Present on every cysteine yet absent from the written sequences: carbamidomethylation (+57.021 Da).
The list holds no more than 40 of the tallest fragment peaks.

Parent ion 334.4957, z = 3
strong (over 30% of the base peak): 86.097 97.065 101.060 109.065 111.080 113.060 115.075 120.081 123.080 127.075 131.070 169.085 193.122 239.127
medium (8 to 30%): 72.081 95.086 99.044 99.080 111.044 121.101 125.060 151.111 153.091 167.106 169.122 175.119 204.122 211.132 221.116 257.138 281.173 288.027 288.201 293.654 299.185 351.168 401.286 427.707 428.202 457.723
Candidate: SNVDFLLR, carrying a calcium ion in place of two protons (+37.947 Da) at an undetermined site (about even, 60%); or something else (about even, 40%)
Assigned peaks: [(86.10, "immonium L/I"), (120.08, "immonium F"), (457.72, "y7++"), (288.20, "y2"), (72.08, "immonium V"), (175.12, "y1"), (401.29, "y3"), (351.17, "y5++")]

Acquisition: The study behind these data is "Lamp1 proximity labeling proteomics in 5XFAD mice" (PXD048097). Organism: Mus musculus. Cleavage enzyme: trypsin. Tandem mass spectra were obtained on Q Exactive by means of HCD fragmentation.